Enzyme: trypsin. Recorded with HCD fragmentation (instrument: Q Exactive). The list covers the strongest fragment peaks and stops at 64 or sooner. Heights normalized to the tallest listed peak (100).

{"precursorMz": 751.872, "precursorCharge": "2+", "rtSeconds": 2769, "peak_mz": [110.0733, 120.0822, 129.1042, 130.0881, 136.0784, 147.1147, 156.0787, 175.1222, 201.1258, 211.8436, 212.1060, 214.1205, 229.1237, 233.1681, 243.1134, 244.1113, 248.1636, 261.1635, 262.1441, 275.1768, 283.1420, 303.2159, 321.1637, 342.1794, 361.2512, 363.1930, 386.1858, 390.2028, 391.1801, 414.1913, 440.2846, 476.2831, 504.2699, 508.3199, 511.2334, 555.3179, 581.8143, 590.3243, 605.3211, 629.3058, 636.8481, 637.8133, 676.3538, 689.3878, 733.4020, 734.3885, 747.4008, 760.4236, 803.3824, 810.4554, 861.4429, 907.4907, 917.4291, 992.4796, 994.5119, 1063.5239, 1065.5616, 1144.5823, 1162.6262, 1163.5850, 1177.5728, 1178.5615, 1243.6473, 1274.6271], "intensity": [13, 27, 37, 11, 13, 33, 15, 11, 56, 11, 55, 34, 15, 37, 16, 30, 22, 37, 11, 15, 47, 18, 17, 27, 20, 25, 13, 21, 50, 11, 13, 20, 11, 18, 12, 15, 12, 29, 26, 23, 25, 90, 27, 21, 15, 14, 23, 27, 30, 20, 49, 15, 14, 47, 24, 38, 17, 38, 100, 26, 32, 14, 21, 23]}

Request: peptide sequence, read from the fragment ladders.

The precursor at m/z 751.872, charge 2+, has a neutral mass of 1501.729 Da.

Take water plus a proton (19.018) as the start and read the y series from the C-terminus:
y1 147.1147: +128.0969 = K
y2 262.1441: +115.0294 = D
y3 363.1930: +101.0489 = T
y4 476.2831: +113.0901 = L/I
y5 605.3211: +129.0380 = E
y6 676.3538: +71.0327 = A
y7 747.4008: +71.0470 = A
y8 861.4429: +114.0421 = N
y9 992.4796: +131.0367 = M
y10 1063.5239: +71.0443 = A
y11 1177.5728: +114.0489 = N
y12 1274.6271: +97.0543 = P
How far from the last y ion to MH+? 228.11 = a gap that fits D + L/I, or E + V, or M + P (order open)

Sequence with mass gaps: [228.11 Da]PNAMNAAELTDK. Each L may be isoleucine.

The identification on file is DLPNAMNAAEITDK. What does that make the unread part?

- DL: calculated 228.111, observed 228.11
Peptide mass: 1501.708 Da (calculated).

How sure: 0.99
Marked peaks: y1 (147.1147); y2 (262.1441); y3 (363.1930); y4 (476.2831); y5 (605.3211); y6 (676.3538); y7 (747.4008); y8 (861.4429); y9 (992.4796); y10 (1063.5239); y11 (1177.5728); y12 (1274.6271); y12++ (637.8133); b2 (229.1237); y1-H2O (129.1042); y1-NH3 (130.0881); y12-NH3++ (629.3058); a2 (201.1258); internal PNA (283.1420)